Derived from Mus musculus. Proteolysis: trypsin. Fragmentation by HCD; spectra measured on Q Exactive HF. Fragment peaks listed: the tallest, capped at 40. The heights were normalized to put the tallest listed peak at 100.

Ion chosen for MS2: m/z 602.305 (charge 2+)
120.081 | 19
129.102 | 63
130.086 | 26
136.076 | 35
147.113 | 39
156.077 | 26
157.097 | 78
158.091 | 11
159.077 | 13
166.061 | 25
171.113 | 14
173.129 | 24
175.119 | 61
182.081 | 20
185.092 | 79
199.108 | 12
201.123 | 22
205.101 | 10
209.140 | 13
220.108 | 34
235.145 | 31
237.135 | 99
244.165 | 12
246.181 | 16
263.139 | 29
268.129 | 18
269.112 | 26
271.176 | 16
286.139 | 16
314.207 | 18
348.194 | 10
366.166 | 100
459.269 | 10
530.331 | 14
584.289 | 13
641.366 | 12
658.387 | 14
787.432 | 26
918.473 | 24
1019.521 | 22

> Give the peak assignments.
147.113 -> y1; 246.181 -> y2; 530.331 -> y5; 658.387 -> y6; 787.432 -> y7; 918.473 -> y8; 1019.521 -> y9; 185.092 -> b2; 286.139 -> b3; 129.102 -> y1-H2O; 130.086 -> y1-NH3; 641.366 -> y6-NH3; 268.129 -> b3-H2O; 157.097 -> a2

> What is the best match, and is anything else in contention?
SPTMEQGNIVK (prob. 99%)

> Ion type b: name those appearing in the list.
b2 and b3.

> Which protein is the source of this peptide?
Pyruvate dehydrogenase protein X component, mitochondrial (Pdhx, Q8BKZ9), residues 65 to 75.

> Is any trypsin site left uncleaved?
No missed sites.